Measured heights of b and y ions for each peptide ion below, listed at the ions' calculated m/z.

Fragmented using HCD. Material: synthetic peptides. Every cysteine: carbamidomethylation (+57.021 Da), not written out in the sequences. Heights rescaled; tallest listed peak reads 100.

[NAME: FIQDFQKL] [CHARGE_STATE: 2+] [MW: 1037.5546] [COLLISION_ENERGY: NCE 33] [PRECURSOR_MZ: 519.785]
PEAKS
#1 891.49 [25] "y7"
#2 778.41 [100] "y6"
#3 650.35 [45] "y5"
#4 535.32 [28] "y4"
#5 504.25 [14] "b4"
#6 446.25 [2] "y7++"
#7 389.71 [3] "y6++"
#8 389.22 [7] "b3"
#9 388.26 [15] "y3"
#10 261.16 [39] "b2"
#11 260.20 [64] "y2"
#12 132.10 [7] "y1"

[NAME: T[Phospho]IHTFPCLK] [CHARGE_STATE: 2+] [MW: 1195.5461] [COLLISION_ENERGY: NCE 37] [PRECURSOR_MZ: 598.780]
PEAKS
#1 1015.54 [3] "y8"
#2 902.46 [17] "y7"
#3 765.40 [54] "y6"
#4 664.35 [33] "y5"
#5 517.28 [100] "y4"
#6 508.27 [2] "y8++"
#7 451.73 [41] "y7++"
#8 420.23 [12] "y3"
#9 260.20 [24] "y2"
#10 147.11 [44] "y1"

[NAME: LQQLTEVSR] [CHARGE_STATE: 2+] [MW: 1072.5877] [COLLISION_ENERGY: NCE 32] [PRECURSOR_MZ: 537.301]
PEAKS
#1 960.51 [3] "y8"
#2 832.45 [100] "y7"
#3 704.39 [43] "y6"
#4 591.31 [48] "y5"
#5 490.26 [14] "y4"
#6 483.29 [2] "b4"
#7 480.76 [2] "y8++"
#8 416.73 [1] "y7++"
#9 370.21 [18] "b3"
#10 361.22 [12] "y3"
#11 352.70 [1] "y6++"
#12 296.16 [2] "y5++"
#13 262.15 [10] "y2"
#14 242.15 [55] "b2"
#15 175.12 [6] "y1"

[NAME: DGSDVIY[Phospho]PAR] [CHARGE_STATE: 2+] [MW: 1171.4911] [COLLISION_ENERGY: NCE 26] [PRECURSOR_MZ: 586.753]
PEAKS
#1 1000.45 [2] "y8"
#2 913.42 [19] "y7"
#3 830.30 [2] "b7"
#4 798.39 [26] "y6"
#5 699.32 [100] "y5"
#6 586.24 [58] "y4"
#7 500.73 [2] "y8++"
#8 474.18 [21] "b5"
#9 457.21 [2] "y7++"
#10 399.70 [9] "y6++"
#11 375.11 [28] "b4"
#12 350.16 [8] "y5++"
#13 343.21 [25] "y3"
#14 260.09 [9] "b3"
#15 175.12 [3] "y1"
#16 173.06 [8] "b2"

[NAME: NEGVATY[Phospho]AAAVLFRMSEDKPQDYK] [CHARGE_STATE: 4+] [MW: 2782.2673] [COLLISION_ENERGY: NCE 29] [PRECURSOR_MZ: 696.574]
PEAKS
#1 1192.55 [12] "y20++"
#2 1157.03 [14] "y19++"
#3 1109.51 [5] "y9"
#4 1106.51 [29] "y18++"
#5 985.00 [35] "y17++"
#6 949.48 [36] "y16++"
#7 913.96 [45] "y15++"
#8 878.44 [32] "y14++"
#9 847.40 [9] "y22+++"
#10 828.91 [44] "y13++"
#11 828.39 [6] "y21+++"
#12 795.37 [100] "y20+++"
#13 778.41 [16] "y6"
#14 772.36 [80] "y12++"
#15 771.69 [62] "y19+++"
#16 738.01 [9] "y18+++"
#17 657.00 [6] "y17+++"
#18 650.31 [24] "y5"
#19 633.32 [8] "y16+++"
#20 447.22 [4] "y7++"
#21 425.20 [4] "y3"
#22 400.18 [18] "b4"
#23 389.71 [4] "y6++"
#24 310.18 [51] "y2"
#25 301.11 [59] "b3"
#26 244.09 [85] "b2"
#27 147.11 [8] "y1"

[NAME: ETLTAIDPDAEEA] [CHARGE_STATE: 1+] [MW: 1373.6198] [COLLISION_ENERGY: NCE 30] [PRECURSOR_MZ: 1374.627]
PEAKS
#1 746.28 [16] "y7"
#2 744.38 [9] "b7"
#3 631.26 [100] "y6"
#4 629.35 [5] "b6"
#5 516.27 [25] "b5"
#6 445.23 [9] "b4"
#7 344.18 [5] "b3"
#8 231.10 [8] "b2"

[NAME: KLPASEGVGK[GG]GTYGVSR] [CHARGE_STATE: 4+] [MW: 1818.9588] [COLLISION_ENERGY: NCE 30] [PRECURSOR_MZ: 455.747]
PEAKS
#1 1038.53 [7] "y9"
#2 981.51 [3] "y8"
#3 839.46 [3] "b9"
#4 782.44 [4] "b8"
#5 741.37 [8] "y14++"
#6 739.37 [86] "y7"
#7 683.37 [48] "b7"
#8 682.35 [12] "y6"
#9 662.34 [2] "y12++"
#10 626.35 [8] "b6"
#11 620.34 [2] "b12++"
#12 597.81 [9] "y11++"
#13 581.30 [41] "y5"
#14 569.81 [5] "b11++"
#15 569.30 [7] "y10++"
#16 526.93 [2] "y15+++"
#17 520.28 [20] "b15+++"
#18 519.77 [32] "y9++"
#19 497.31 [12] "b5"
#20 491.26 [18] "y8++"
#21 420.23 [3] "b9++"
#22 418.24 [100] "y4"
#23 410.28 [16] "b4"
#24 391.72 [1] "b8++"
#25 361.22 [16] "y3"
#26 342.19 [5] "b7++"
#27 339.24 [2] "b3"
#28 313.68 [3] "b6++"
#29 291.16 [6] "y5++"
#30 262.15 [40] "y2"
#31 249.16 [2] "b5++"
#32 242.19 [11] "b2"
#33 209.62 [2] "y4++"
#34 181.11 [1] "y3++"
#35 175.12 [11] "y1"

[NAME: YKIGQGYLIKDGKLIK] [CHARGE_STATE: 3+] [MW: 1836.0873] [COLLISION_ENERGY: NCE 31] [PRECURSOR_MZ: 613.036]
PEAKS
#1 1247.77 [4] "y11"
#2 1190.75 [2] "y10"
#3 1036.58 [2] "b9"
#4 1027.69 [7] "y9"
#5 923.50 [5] "b8"
#6 914.60 [10] "y8"
#7 846.00 [5] "b15++"
#8 837.52 [8] "y15++"
#9 810.41 [7] "b7"
#10 801.52 [20] "y7"
#11 789.46 [4] "b14++"
#12 773.47 [100] "y14++"
#13 732.91 [3] "b13++"
#14 716.93 [63] "y13++"
#15 688.42 [6] "y12++"
#16 673.42 [17] "y6"
#17 647.35 [3] "b6"
#18 624.39 [10] "y11++"
#19 590.33 [3] "b5"
#20 558.40 [10] "y5"
#21 514.35 [2] "y9++"
#22 457.81 [2] "y8++"
#23 405.25 [21] "b3"
#24 401.26 [6] "y7++"
#25 373.28 [7] "y3"
#26 292.17 [48] "b2"
#27 260.20 [14] "y2"
#28 187.14 [1] "y3++"
#29 147.11 [34] "y1"

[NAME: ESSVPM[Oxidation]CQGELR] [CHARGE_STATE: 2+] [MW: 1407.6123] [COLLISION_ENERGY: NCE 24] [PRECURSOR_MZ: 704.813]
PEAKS
#1 1105.51 [1] "y9"
#2 1006.44 [100] "y8"
#3 909.39 [3] "y7"
#4 762.36 [5] "y6"
#5 602.33 [1] "y5"
#6 596.78 [1] "y10++"
#7 553.26 [7] "y9++"
#8 503.73 [95] "y8++"
#9 474.27 [3] "y4"
#10 403.18 [7] "b4"
#11 304.11 [9] "b3"
#12 288.20 [3] "y2"
#13 217.08 [2] "b2"
#14 175.12 [4] "y1"

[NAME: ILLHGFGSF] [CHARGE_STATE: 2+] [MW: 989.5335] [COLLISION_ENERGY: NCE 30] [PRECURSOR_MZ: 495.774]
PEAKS
#1 877.46 [24] "y8"
#2 825.46 [26] "b8"
#3 764.37 [32] "y7"
#4 738.43 [20] "b7"
#5 681.41 [12] "b6"
#6 651.29 [13] "y6"
#7 534.34 [9] "b5"
#8 514.23 [4] "y5"
#9 477.32 [10] "b4"
#10 413.23 [2] "b8++"
#11 310.14 [4] "y3"
#12 253.12 [28] "y2"
#13 227.18 [23] "b2"
#14 166.09 [100] "y1"